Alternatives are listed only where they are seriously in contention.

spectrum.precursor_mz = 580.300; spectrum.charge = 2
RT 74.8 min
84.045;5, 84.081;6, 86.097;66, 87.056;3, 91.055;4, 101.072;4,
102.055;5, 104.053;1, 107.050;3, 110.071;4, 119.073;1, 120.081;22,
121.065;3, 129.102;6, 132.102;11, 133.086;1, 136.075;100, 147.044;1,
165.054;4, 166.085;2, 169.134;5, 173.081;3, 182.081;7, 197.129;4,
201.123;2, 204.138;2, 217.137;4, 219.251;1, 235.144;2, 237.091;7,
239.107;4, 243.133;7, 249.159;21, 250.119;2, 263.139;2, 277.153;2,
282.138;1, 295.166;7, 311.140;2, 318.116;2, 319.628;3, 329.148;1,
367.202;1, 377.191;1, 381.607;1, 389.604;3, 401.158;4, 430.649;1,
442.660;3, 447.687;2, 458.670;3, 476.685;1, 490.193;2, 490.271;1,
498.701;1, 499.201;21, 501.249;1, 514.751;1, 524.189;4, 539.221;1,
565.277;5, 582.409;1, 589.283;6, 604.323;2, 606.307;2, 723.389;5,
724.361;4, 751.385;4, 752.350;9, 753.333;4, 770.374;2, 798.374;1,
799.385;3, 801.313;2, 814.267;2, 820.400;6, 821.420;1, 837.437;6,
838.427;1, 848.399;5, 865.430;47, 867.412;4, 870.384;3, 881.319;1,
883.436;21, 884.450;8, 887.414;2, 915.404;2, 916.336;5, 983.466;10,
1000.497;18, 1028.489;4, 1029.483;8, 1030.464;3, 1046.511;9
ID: LYGRNFNYL, 0.99
Modified residues: none
Elemental formula: C55H78N14O14
Theoretical neutral mass: 1158.5822 Da
Matched intensity: 59%
Bonds covered: 7 of 8
Source protein: Terminal nucleotidyltransferase 4A (TENT4A, Q5XG87)
Residues: 439-447
Precursor neutral mass: 1158.585 Da
Annotation: 136.075: Y immonium | 86.097: L/I immonium | 865.430: b7 | 120.081: F immonium | 883.436: y7 | 249.159: a2 | 1000.497: a8 | 132.102: y1 | 1046.511: y8 | 1029.483: y8-NH3 | 295.166: y2 | 837.437: a7 | 848.399: b7-NH3 | 723.389: a6 | 1028.489: b8 | 751.385: b6 | 87.056: N immonium | 277.153: b2 | 604.323: b5 | 377.191: internal-YGR | 514.751: b8++ | 539.221: internal-NFNY | 490.271: b4

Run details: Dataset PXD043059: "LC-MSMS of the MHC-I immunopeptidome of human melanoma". The biological material was derived from Homo sapiens. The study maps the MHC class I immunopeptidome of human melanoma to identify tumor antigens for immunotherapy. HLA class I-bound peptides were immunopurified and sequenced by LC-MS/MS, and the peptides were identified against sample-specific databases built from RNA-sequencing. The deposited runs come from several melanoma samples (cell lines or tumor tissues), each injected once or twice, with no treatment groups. Sample details: extract: MHC class I immunoprecipitated peptides. The peptides went into the measurement without being digested by a protease. Measured on orbitrap.